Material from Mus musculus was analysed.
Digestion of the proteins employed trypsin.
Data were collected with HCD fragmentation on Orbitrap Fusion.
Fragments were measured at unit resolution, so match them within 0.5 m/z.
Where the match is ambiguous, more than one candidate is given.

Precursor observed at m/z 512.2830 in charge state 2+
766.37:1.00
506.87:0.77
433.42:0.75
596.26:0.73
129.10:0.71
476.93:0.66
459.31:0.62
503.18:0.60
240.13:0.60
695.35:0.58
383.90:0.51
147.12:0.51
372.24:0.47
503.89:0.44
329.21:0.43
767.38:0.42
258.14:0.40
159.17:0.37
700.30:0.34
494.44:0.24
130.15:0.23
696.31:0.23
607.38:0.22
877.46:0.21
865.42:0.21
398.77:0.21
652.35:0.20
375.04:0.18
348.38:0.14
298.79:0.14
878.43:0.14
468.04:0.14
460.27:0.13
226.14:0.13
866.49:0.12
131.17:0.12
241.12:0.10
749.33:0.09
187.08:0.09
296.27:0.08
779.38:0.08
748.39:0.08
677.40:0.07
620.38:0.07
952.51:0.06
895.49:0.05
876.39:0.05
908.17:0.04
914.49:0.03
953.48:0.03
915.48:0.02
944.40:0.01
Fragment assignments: 129.10 -> y1-18 | 147.12 -> y1 | 159.17 -> b2 | 240.13 -> b3-18 | 258.14 -> b3 | 298.79 -> y5^2+ | 329.21 -> b4 | 348.38 -> y6^2+ | 372.24 -> y3 | 383.90 -> y7^2+ | 433.42 -> y8^2+ | 459.31 -> y4 | 460.27 -> y4 iso1 | 476.93 -> y9^2+ | 503.18 -> precursor-18^2+ | 596.26 -> y5 | 652.35 -> b7 | 677.40 -> y6-18 | 695.35 -> y6 | 696.31 -> y6 iso1 | 748.39 -> y7-18 | 749.33 -> b8 | 766.37 -> y7 | 767.38 -> y7 iso1 | 865.42 -> y8 | 866.49 -> y8 iso1 | 877.46 -> b9 | 878.43 -> b9 iso1 | 952.51 -> y9 | 953.48 -> y9 iso1
Likeliest peptide: ASVAVHSPQK, probability 0.99
Theoretical neutral mass: 1022.5509 Da
Bonds covered: 9 of 9
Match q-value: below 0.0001
From protein: A-kinase anchor protein 10, mitochondrial (Akap10, O88845)
Protein positions: 46-55
Order not fixed by the main ion series: none